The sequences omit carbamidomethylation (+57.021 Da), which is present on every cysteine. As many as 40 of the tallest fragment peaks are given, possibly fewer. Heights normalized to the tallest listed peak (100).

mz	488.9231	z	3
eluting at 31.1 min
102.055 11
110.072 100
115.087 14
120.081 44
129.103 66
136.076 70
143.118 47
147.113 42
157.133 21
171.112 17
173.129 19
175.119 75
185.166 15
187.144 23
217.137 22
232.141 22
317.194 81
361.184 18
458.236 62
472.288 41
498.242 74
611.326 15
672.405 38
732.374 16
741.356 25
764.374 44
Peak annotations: 102.055 -> imm(E); 110.072 -> imm(H); 175.119 -> y1; 232.141 -> y2; 361.184 -> y3; 458.236 -> b4; 498.242 -> y4; 611.326 -> y5; 741.356 -> b7
Ranking:
- SRVDPEGLLHEGR: 0.99
Modifications: none; Molecular formula: C61H101N21O21; Calculated monoisotopic mass: 1463.7481 Da; Error: -0.4 ppm; Intensity explained: 39%; Measured neutral mass: 1463.747 Da; Order not fixed by the main ion series: S1-D4, P5-G7

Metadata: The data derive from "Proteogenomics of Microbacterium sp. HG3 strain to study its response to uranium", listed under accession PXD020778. The specimen is from Microbacterium sp. Sample conditions: strain: HG3. The digestion used trypsin. The peptides were measured on Q Exactive HF.